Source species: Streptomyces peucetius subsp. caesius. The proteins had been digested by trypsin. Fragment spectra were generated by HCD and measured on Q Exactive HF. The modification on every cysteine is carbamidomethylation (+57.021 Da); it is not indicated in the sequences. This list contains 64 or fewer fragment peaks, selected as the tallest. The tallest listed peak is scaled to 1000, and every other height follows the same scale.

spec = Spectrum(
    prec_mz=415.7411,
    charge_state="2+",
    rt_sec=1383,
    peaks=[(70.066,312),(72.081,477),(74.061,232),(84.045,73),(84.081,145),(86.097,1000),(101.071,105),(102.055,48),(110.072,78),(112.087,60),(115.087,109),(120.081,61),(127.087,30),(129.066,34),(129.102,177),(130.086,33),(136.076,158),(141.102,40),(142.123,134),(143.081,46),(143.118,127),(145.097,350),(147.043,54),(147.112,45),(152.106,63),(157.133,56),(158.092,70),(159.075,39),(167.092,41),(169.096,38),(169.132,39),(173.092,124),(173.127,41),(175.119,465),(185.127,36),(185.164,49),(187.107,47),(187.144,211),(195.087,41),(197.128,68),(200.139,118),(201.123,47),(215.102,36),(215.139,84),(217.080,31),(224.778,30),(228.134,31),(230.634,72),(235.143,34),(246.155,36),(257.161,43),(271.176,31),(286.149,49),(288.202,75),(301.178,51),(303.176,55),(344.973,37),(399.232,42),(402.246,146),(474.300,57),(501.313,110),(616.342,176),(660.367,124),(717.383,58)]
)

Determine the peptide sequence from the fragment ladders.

Converting the precursor at m/z 415.7411 (2+) to neutral mass gives 829.468 Da.

Beginning at water plus a proton (19.018), read the y ions from the C-terminus:
y1 175.119: +156.101 = R
y2 303.176: +128.057 = Q
y3 402.246: +99.070 = V
y4 501.313: +99.067 = V
y5 616.342: +115.029 = D
y6 717.383: +101.041 = T
How far from the last y ion to MH+? 113.09 = L/I

The spectrum matches LTDVVQR, whose calculated mass is 829.466 Da. The steps do not tell L from I, so the letters chosen there are not shown by the ladders.

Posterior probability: 95%
Interpreted peaks:
m/z 72.081: immonium V
m/z 74.061: immonium T
m/z 84.045: immonium Q-NH3
m/z 86.097: immonium L/I
m/z 101.071: immonium Q
m/z 112.087: immonium R-NH3
m/z 158.092: y1-NH3+
m/z 175.119: y1+
m/z 187.107: internal DV-CO
m/z 187.144: a2+
m/z 197.128: b2-H2O+
m/z 200.139: internal VQ-CO
m/z 215.102: internal DV
m/z 215.139: b2+
m/z 217.080: internal TD
m/z 228.134: internal VQ
m/z 286.149: y2-NH3+
m/z 303.176: y2+
m/z 402.246: y3+
m/z 501.313: y4+
m/z 616.342: y5+
m/z 717.383: y6+